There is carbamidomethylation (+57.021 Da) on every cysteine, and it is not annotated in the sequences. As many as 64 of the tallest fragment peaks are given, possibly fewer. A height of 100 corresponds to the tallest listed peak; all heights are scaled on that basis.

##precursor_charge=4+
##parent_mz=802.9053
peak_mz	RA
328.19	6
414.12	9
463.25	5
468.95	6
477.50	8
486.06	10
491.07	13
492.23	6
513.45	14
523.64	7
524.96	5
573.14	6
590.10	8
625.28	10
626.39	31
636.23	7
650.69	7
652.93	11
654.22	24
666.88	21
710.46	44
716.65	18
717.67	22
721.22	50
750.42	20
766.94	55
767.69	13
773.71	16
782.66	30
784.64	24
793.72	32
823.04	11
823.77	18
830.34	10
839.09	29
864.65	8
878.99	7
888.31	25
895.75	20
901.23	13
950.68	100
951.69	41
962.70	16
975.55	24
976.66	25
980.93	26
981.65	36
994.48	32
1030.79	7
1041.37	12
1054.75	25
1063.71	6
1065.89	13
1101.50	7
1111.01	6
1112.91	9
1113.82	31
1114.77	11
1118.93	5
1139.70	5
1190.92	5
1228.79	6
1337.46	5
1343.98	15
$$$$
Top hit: [Gln->pyro-Glu]-QSNFIRYVEQIEDATVNVTIKVDDDSVK 60%
Marked peaks: 666.88 is y12++, 716.65 is y13++ +V, 766.94 is y14++ +T, 980.93 is y18++, 573.14 is b5, 625.28 is b10++, 839.09 is b14++, 1101.50 is y10-H2O

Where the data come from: The sample analysed here came from Staphylococcus aureus subsp. aureus str. Newman. Experimental condition: strain: Newman; material: cells; medium: chemically defined medium without methionine; treatment: methionine addition after methionine deprivation; dose: 10 mM methionine. Proteolysis: trypsin. Expect fragment mass errors of up to 0.5 m/z.